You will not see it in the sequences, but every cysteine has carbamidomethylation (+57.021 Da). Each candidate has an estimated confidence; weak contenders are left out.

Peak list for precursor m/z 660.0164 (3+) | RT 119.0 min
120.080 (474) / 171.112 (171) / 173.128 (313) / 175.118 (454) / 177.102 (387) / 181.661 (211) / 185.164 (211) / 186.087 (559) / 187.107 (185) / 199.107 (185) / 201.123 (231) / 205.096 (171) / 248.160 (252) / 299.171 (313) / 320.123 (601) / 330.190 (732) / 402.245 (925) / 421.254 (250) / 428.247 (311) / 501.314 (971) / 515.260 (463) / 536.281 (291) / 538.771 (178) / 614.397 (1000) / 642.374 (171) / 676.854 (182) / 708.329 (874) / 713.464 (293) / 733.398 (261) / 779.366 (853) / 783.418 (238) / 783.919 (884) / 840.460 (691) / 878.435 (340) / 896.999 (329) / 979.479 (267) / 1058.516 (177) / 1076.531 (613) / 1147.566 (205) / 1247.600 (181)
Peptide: GFDVLSIVAPTVAGDDVFR
Confidence: 0.99
Monoisotopic mass: 1977.0207 Da; Bond coverage: 11 of 18; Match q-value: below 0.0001; Species: Mycobacterium tuberculosis; Observed mass: 1977.027 Da
Annotation:
120.080 (474) = imm(F) / 171.112 (171) = ? / 173.128 (313) = ? / 175.118 (454) = y1 / 177.102 (387) = a2 / 181.661 (211) = ? / 185.164 (211) = ? / 186.087 (559) = ? / 187.107 (185) = ? / 199.107 (185) = ? / 201.123 (231) = ? / 205.096 (171) = b2 / 248.160 (252) = ? / 299.171 (313) = ? / 320.123 (601) = b3 / 330.190 (732) = ? / 402.245 (925) = ? / 421.254 (250) = y3 / 428.247 (311) = ? / 501.314 (971) = ? / 515.260 (463) = ? / 536.281 (291) = y4 / 538.771 (178) = y10++ / 614.397 (1000) = ? / 642.374 (171) = ? / 676.854 (182) = ? / 708.329 (874) = y6 / 713.464 (293) = ? / 733.398 (261) = ? / 779.366 (853) = y7 / 783.418 (238) = ? / 783.919 (884) = ? / 840.460 (691) = ? / 878.435 (340) = y8 / 896.999 (329) = ? / 979.479 (267) = y9 / 1058.516 (177) = y10-H2O / 1076.531 (613) = y10 / 1147.566 (205) = y11 / 1247.600 (181) = ?

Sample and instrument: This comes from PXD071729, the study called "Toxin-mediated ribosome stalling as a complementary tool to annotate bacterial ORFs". The sample is from Mycobacterium tuberculosis H37Rv. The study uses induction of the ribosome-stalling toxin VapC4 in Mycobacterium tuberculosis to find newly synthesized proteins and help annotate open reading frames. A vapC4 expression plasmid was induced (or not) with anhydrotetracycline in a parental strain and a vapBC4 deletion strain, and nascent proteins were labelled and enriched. Digestion enzyme: trypsin. MS/MS acquired on Orbitrap Eclipse.